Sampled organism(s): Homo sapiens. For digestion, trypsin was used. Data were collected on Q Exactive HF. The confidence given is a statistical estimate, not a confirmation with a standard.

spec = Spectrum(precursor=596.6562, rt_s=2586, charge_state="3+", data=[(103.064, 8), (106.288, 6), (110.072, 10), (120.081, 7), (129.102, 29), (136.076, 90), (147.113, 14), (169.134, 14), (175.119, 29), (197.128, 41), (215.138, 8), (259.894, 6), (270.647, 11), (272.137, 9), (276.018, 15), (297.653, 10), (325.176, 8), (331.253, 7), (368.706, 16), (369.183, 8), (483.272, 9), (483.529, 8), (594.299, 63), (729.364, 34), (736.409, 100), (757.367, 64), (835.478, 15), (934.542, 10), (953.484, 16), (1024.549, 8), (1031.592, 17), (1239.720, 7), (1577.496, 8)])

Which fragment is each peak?
175.119,y1 +R
270.647,y4 2+ +HLD
736.409,y6 +PV
368.706,y6 2+
835.478,y7 +V
934.542,y8 +V
1031.592,y9 +P
272.137,b2 +RD
369.183,b3 +P
594.299,b5 +PQ
297.653,b5 2+
757.367,b6 +Y
953.484,b8 +PV
729.364,a6
169.134,int(PV-CO)
197.128,int(PV)
110.072,imm(H)
136.076,imm(Y)

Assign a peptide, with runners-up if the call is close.
RDPPQYPVVPVHLDR, secure, 99%

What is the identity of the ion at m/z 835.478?
That's y7 at m/z 835.478, in other words the last 7 residues (VPVHLDR), charge 1+.

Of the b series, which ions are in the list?
b2, b3, b5, b6 and b8.

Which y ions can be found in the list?
y1, y4, y6, y7, y8 and y9.